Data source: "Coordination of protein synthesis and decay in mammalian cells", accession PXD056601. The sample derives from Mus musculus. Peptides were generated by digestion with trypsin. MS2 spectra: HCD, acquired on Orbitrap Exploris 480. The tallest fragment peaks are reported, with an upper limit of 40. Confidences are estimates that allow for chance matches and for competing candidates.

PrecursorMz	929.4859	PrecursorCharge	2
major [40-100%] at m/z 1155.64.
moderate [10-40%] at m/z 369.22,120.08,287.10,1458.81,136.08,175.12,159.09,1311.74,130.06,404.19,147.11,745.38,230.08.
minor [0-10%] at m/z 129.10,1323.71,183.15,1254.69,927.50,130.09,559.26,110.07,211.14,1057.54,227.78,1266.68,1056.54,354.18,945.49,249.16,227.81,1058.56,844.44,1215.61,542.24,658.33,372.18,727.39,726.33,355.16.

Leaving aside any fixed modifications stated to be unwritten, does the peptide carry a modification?
No, none.

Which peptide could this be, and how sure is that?
#1 DNGIFGVPLTVLLDNDR, probability 99%

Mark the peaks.
120.08: immonium F
175.12: y1
183.15: internal PL-CO
211.14: internal PL
230.08: b2
287.10: b3
404.19: y3
745.38: y6
844.44: y7
927.50: y8-H2O
945.49: y8
1155.64: y10
1254.69: y11
1311.74: y12
1458.81: y13

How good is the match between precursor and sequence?
The mass error is -3.2 ppm, as the calculated m/z is 929.4889.

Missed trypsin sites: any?
Zero missed sites.

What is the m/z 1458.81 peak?
At m/z 1458.81: y13, corresponding to the last 13 residues (FGVPLTVLLDNDR), charge 1+.

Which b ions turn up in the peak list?
b2 and b3.